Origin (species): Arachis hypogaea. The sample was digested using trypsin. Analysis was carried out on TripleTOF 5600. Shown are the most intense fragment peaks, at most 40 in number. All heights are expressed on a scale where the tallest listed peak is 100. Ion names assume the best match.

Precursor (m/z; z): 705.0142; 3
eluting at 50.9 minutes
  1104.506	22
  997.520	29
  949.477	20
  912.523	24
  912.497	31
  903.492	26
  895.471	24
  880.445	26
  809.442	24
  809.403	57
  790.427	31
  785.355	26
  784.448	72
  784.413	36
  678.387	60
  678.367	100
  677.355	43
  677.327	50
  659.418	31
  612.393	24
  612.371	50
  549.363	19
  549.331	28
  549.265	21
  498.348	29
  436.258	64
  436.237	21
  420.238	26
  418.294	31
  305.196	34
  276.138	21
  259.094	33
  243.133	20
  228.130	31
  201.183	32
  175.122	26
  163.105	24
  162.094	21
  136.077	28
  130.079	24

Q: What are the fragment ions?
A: 784.448: y7, 436.258: b1, 678.387: b3, 809.403: b4, 912.497: y8, 498.348: y4, 549.331: b2, 175.122: y1, 880.445: b5, 895.471: y8-NH3, 612.393: y5, 949.477: b6-H2O

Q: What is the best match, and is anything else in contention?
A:
* (itraq8)-MLEMASSFQGDNPILR | high